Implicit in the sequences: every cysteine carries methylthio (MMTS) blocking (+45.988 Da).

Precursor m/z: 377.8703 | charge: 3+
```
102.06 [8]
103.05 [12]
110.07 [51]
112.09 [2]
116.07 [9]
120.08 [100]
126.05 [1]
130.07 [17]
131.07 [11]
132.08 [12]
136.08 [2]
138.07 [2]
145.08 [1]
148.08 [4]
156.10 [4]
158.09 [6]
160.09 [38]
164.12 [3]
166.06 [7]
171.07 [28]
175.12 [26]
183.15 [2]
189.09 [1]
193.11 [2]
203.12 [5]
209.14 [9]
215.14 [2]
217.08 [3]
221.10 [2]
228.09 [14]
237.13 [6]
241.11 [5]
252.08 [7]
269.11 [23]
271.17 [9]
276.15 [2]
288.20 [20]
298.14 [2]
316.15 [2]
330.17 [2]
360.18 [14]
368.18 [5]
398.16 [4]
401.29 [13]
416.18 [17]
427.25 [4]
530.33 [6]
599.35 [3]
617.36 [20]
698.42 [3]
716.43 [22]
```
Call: FMHVSELLR
Confidence in the match: 99%
Close rivals: none found
Molecular formula: C51H82N14O13S; Monoisotopic mass: 1130.5906 Da; Precursor error: -1.4 ppm; Organism: Campylobacter jejuni; Observed mass: 1130.589 Da
Ions assigned: 102.06 is imm(E) | 110.07 is imm(H) | 112.09 is imm(R-NH3) | 120.08 is imm(F) | 158.09 is y1-NH3+ | 175.12 is y1+ | 189.09 is int(SE-CO) | 209.14 is int(HV-CO) | 217.08 is int(SE) | 237.13 is int(HV) | 241.11 is int(MH-CO) | 269.11 is int(MH) | 298.14 is int(VSE-H2O) | 316.15 is int(VSE) | 330.17 is int(SEL) | 368.18 is int(MHV) | 398.16 is b3-H2O+ | 401.29 is y3+ | 416.18 is b3+ | 427.25 is y7++ | 530.33 is y4+ | 599.35 is y5-H2O+ | 617.36 is y5+ | 698.42 is y6-H2O+ | 716.43 is y6+

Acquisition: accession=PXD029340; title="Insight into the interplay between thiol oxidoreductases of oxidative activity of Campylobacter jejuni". Taxonomy: Campylobacter jejuni subsp. jejuni 81116. The sample: strain: 81116; genome: CP000814; material: cells; extract: periplasmic proteins (osmotic shock, TCA precipitation); medium: BHI with 5% fetal bovine serum; time: 16-18 h; setting: microaerobic, 37 °C. Protease used: trypsin. Note that the instrument was Q Exactive.